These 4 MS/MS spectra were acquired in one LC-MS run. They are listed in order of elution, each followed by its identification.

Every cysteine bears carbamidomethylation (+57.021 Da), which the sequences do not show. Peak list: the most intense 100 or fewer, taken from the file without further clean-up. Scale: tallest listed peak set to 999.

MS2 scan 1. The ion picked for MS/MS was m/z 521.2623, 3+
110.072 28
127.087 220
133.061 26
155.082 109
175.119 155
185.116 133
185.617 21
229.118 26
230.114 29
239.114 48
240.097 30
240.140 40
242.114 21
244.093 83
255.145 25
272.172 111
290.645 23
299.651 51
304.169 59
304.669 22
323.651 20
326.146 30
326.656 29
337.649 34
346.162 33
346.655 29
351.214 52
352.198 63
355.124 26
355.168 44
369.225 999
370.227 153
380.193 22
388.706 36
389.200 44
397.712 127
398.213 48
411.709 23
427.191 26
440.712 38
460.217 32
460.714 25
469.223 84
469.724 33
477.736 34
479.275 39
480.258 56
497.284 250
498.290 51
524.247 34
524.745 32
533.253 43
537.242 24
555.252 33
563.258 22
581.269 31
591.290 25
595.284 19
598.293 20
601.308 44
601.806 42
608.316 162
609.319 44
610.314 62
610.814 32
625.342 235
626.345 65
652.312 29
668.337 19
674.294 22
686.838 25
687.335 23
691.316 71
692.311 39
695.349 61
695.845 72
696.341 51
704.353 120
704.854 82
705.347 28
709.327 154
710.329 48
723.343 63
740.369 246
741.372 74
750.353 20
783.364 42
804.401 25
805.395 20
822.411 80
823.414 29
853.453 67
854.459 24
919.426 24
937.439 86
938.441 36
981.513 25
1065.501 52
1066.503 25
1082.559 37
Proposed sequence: GPSTHTQIDQQPPR [0.99]
Chemical formula: C65H104N22O23 | Error: +0.4 ppm | Cleavages seen: 12 of 13
Peaks accounted for: {"175.119": "y1", "272.172": "y2", "369.225": "y3", "185.116": "y3++", "497.284": "y4", "625.342": "y5", "740.369": "y6", "853.453": "y7", "981.513": "y8", "1082.559": "y9", "610.314": "y10++", "704.353": "y12++", "155.082": "b2", "242.114": "b3", "581.269": "b6", "709.327": "b7", "355.168": "b7++", "822.411": "b8", "411.709": "b8++", "937.439": "b9", "469.223": "b9++", "1065.501": "b10", "533.253": "b10++", "255.145": "y2-NH3", "351.214": "y3-H2O", "352.198": "y3-NH3", "479.275": "y4-H2O", "480.258": "y4-NH3", "608.316": "y5-NH3", "723.343": "y6-NH3", "601.308": "y10-H2O++", "695.349": "y12-H2O++", "695.845": "y12-NH3++", "563.258": "b6-H2O", "691.316": "b7-H2O", "346.162": "b7-H2O++", "346.655": "b7-NH3++", "804.401": "b8-H2O", "919.426": "b9-H2O", "460.217": "b9-H2O++", "524.247": "b10-H2O++", "127.087": "a2", "229.118": "int ID", "230.114": "int TQ", "239.114": "int TH", "244.093": "int DQ", "326.146": "int STH", "427.191": "int STHT", "110.072": "H immonium", "185.617": "y3++ 13C", "370.227": "y3 13C", "460.714": "b9-H2O++ 13C", "469.724": "b9++ 13C", "498.290": "y4 13C", "524.745": "b10-H2O++ 13C", "601.806": "y10-H2O++ 13C", "609.319": "y5-NH3 13C", "610.814": "y10++ 13C", "626.345": "y5 13C", "696.341": "y12-NH3++ 13C", "704.854": "y12++ 13C", "710.329": "b7 13C", "741.372": "y6 13C", "823.414": "b8 13C", "854.459": "y7 13C", "938.441": "b9 13C", "1066.503": "b10 13C"}

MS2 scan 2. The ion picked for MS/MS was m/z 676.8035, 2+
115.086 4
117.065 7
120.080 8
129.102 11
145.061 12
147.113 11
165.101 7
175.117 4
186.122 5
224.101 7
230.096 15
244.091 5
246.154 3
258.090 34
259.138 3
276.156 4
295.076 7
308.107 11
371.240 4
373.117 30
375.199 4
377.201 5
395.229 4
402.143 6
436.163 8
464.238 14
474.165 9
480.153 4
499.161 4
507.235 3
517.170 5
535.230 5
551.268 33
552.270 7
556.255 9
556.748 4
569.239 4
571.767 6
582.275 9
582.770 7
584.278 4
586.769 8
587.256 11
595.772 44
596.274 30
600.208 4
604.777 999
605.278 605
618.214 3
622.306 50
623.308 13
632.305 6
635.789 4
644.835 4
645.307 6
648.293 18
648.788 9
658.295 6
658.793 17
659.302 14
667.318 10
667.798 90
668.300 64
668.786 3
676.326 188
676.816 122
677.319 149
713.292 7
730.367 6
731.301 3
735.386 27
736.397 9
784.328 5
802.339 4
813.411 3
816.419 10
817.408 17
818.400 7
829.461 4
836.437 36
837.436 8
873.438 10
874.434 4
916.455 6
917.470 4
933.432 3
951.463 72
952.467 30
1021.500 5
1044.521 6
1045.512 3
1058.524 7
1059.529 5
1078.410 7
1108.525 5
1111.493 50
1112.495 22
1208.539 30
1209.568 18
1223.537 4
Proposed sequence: GSPCDTLASSTEK [0.99]
Chemical formula: C53H89N15O24S | Error: -0.1 ppm | Cleavages seen: 12 of 12
Peaks accounted for: {"147.113": "y1", "276.156": "y2", "377.201": "y3", "464.238": "y4", "551.268": "y5", "622.306": "y6", "735.386": "y7", "836.437": "y8", "951.463": "y9", "1111.493": "y10", "556.255": "y10++", "1208.539": "y11", "604.777": "y11++", "648.293": "y12++", "145.061": "b2", "402.143": "b4", "517.170": "b5", "618.214": "b6", "731.301": "b7", "802.339": "b8", "129.102": "y1-H2O", "595.772": "y11-H2O++", "224.101": "b3-H2O", "499.161": "b5-H2O", "600.208": "b6-H2O", "713.292": "b7-H2O", "784.328": "b8-H2O", "117.065": "a2", "667.798": "p-H2O++", "230.096": "int PC-CO", "258.090": "int PC", "373.117": "int PCD", "474.165": "int PCDT", "552.270": "y5 13C", "596.274": "y11-H2O++ 13C", "605.278": "y11++ 13C", "623.308": "y6 13C", "668.300": "p-H2O++ 13C", "837.436": "y8 13C", "952.467": "y9 13C", "1112.495": "y10 13C"}

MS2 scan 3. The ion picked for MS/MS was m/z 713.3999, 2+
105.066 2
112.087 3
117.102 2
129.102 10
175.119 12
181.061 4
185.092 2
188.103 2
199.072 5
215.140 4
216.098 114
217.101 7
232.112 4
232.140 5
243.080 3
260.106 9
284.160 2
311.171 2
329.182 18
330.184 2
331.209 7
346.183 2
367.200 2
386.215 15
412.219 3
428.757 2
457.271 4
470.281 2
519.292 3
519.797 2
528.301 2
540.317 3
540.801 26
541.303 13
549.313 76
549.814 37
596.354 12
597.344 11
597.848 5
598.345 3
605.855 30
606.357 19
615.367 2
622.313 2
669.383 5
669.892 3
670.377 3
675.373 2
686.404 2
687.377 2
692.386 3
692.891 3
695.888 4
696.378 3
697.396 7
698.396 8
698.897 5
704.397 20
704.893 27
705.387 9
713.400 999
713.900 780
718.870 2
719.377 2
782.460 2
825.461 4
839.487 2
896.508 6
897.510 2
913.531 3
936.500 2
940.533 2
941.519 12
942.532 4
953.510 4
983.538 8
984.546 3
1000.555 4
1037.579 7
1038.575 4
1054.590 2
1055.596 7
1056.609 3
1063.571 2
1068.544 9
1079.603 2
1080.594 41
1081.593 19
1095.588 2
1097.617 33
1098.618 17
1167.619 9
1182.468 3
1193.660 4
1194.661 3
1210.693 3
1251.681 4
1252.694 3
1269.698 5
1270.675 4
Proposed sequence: SQLPSGGLAQRVGR [0.99]
Chemical formula: C59H104N22O19 | Error: +0.3 ppm | Cleavages seen: 10 of 13
Peaks accounted for: {"175.119": "y1", "232.140": "y2", "331.209": "y3", "615.367": "y5", "686.404": "y6", "428.757": "y8++", "913.531": "y9", "457.271": "y9++", "1000.555": "y10", "1097.617": "y11", "549.313": "y11++", "1210.693": "y12", "605.855": "y12++", "216.098": "b2", "329.182": "b3", "1095.588": "b11", "1251.681": "b13", "470.281": "y4-NH3", "669.383": "y6-NH3", "782.460": "y7-NH3", "839.487": "y8-NH3", "896.508": "y9-NH3", "983.538": "y10-NH3", "1079.603": "y11-H2O", "1080.594": "y11-NH3", "540.801": "y11-NH3++", "597.344": "y12-NH3++", "199.072": "b2-NH3", "311.171": "b3-H2O", "188.103": "a2", "704.397": "p-H2O++", "704.893": "p-NH3++", "713.400": "p++", "185.092": "int PS", "412.219": "int PSGGL", "112.087": "R-NH3 immonium", "217.101": "b2 13C", "330.184": "b3 13C", "541.303": "y11-NH3++ 13C", "549.814": "y11++ 13C", "597.848": "y12-NH3++ 13C", "598.345": "y12-NH3++ 13C2", "606.357": "y12++ 13C", "713.900": "p++ 13C", "897.510": "y9-NH3 13C", "984.546": "y10-NH3 13C", "1081.593": "y11-NH3 13C", "1098.618": "y11 13C", "1252.694": "b13 13C"}

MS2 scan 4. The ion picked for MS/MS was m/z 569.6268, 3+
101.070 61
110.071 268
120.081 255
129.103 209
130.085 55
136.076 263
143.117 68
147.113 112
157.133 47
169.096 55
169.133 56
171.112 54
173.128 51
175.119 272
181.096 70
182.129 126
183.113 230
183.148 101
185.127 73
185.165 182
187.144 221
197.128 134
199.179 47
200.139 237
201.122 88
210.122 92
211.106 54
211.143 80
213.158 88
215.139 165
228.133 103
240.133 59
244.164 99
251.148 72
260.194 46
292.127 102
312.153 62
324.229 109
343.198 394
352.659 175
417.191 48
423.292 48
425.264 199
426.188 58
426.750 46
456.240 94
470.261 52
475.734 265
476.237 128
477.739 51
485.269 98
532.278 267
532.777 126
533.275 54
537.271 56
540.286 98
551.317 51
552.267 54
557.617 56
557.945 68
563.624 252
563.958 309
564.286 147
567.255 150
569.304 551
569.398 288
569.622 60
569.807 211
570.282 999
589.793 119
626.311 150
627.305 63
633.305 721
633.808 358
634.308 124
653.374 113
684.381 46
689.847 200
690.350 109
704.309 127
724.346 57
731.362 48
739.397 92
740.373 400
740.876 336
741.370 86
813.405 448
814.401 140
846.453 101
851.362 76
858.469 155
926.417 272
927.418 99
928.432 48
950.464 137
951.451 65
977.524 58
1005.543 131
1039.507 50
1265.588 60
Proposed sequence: QVTLSDLHCLDLHR [0.99]
Chemical formula: C72H119N23O23S | Error: +0.9 ppm | Cleavages seen: 11 of 13
Peaks accounted for: {"175.119": "y1", "425.264": "y3", "540.286": "y4", "653.374": "y5", "813.405": "y6", "950.464": "y7", "475.734": "y7++", "532.278": "y8++", "589.793": "y9++", "1265.588": "y10", "633.305": "y10++", "689.847": "y11++", "740.373": "y12++", "228.133": "b2", "731.362": "y12-H2O++", "210.122": "b2-H2O", "211.106": "b2-NH3", "312.153": "b3-NH3", "626.311": "b6-H2O", "627.305": "b6-NH3", "739.397": "b7-H2O", "101.070": "a1", "200.139": "a2", "563.624": "p-H2O+++", "563.958": "p-NH3+++", "173.128": "int VT-CO", "183.113": "int VT-H2O", "187.144": "int TL-CO", "197.128": "int TL-H2O", "201.122": "int VT", "215.139": "int TL", "251.148": "int LH", "110.071": "H immonium", "476.237": "y7++ 13C", "532.777": "y8++ 13C", "533.275": "y8++ 13C2", "633.808": "y10++ 13C", "634.308": "y10++ 13C2", "690.350": "y11++ 13C", "740.876": "y12++ 13C", "814.401": "y6 13C"}

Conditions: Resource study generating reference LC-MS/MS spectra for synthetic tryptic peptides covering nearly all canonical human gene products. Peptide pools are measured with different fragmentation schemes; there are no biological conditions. Experimental condition: run type: standard. The experiment used HCD for fragmentation. Origin: chemical peptide synthesis.